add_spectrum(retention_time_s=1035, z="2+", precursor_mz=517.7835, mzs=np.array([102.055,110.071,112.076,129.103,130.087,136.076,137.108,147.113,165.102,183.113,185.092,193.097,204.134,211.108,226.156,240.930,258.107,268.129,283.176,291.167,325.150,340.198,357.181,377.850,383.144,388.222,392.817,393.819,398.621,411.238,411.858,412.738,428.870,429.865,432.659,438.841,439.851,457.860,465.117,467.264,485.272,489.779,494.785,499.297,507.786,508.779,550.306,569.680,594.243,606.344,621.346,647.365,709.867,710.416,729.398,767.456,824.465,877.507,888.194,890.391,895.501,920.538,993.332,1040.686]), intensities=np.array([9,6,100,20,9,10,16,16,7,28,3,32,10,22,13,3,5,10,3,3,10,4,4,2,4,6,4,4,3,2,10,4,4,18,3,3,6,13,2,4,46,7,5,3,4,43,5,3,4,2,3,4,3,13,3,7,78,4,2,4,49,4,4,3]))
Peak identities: a1 112.076 | y1-H2O 129.103 | y1-NH3 130.087 | y1 147.113 | a2 183.113 | internal PS 185.092 | b2-H2O 193.097 | y2 204.134 | b2 211.108 | internal PK 226.156 | b3 268.129 | internal GPK 283.176 | y3 291.167 | b4 325.150 | internal GGPK 340.198 | y4 388.222 | y9^2 412.738 | y5-H2O 467.264 | y5 485.272 | precursor-H2O^2 508.779 | b6 550.306 | y7 710.416 | y9 824.465 | y10 895.501
Putative IDs: {"(+42.01)-PAGGPKPPSGK": 0.99}
PTMs: acetylation on the N-terminus
Theoretical neutral mass: 1033.5556 Da
Error: -3.1 ppm
Intensity explained: 72%
Bonds covered: 9 of 10
Protein: T-complex protein 1 subunit theta (CCT8, P50990)
Location: 529-539
Stretches of unproven order: P5-K6

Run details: The sample is from Homo sapiens. Proteolysis: trypsin. Fragmentation used: HCD.